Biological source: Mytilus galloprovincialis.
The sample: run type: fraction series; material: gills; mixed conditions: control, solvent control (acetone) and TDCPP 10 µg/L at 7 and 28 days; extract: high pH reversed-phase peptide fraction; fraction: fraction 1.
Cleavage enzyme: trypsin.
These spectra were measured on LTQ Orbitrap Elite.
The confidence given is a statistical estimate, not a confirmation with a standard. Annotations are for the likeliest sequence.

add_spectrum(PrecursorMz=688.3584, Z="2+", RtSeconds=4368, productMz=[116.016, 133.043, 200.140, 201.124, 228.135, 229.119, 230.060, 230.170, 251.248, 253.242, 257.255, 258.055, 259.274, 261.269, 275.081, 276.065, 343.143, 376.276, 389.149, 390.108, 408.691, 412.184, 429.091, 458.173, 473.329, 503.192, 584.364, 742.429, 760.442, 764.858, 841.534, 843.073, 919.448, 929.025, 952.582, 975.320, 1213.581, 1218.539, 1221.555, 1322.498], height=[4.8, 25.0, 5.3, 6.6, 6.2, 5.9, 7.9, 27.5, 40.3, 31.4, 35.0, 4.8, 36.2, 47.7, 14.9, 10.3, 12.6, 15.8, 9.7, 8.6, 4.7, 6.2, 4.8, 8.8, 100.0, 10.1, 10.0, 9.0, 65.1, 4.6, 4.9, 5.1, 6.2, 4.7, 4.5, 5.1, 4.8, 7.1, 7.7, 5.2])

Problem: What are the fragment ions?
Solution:
473.329	y2
760.442	y5
230.170	cleaved tag
133.043	imm(C(cam))
376.276	y1
503.192	b4
584.364	y3-H2O
389.149	b3
742.429	y5-H2O
390.108	DC[+57.0215]N internal
201.124	a2
229.119	b2

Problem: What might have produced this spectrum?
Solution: LDC[+57.0215]NIASEPK[+229.1629], firm